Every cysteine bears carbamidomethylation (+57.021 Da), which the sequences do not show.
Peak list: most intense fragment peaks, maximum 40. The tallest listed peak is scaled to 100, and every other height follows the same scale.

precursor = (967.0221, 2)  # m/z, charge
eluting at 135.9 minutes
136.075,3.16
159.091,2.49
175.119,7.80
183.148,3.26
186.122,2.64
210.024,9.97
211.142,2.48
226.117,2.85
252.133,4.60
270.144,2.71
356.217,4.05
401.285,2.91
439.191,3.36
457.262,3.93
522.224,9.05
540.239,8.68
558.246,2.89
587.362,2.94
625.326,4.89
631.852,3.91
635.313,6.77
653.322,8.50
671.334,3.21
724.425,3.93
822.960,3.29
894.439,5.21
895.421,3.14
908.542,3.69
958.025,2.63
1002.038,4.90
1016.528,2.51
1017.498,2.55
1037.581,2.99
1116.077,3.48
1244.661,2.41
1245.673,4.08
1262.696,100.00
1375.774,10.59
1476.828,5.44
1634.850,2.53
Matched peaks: 175.119 [y1]; 401.285 [y3]; 587.362 [y4]; 724.425 [y5]; 908.542 [y7]; 1037.581 [y8]; 1262.696 [y10]; 631.852 [y10 2+]; 1375.774 [y11]; 1476.828 [y12]; 822.960 [y14 2+]; 558.246 [b7]; 671.334 [b8]; 1245.673 [y10-NH3]; 439.191 [b6-H2O]; 540.239 [b7-H2O]; 653.322 [b8-H2O]; 183.148 [IP-CO internal]; 211.142 [IP internal]; 226.117 [PQ internal]; 252.133 [PAT-H2O internal]; 270.144 [PAT internal]; 159.091 [W immonium]
ID: SGSGPATIPQEALHWLLR - 99%
Elemental formula: C87H137N25O25 | Calculated mass: 1932.0217 Da | Precursor error: +4.1 ppm | Bond coverage: 10 of 17 | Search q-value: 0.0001 | Measured neutral mass: 1932.030 Da

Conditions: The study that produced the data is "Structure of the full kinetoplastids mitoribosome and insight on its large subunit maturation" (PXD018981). Species in the dataset: Leishmania tarentolae and Trypanosoma cruzi cruzi. Cryo-EM study of mitoribosomes purified from the kinetoplastid parasites Leishmania tarentolae and Trypanosoma cruzi. Proteomics of the purified mitoribosome samples identifies their protein composition. The two species are analysed separately, without a treatment comparison. The peptides result from digestion with trypsin. Spectrometer: Q Exactive.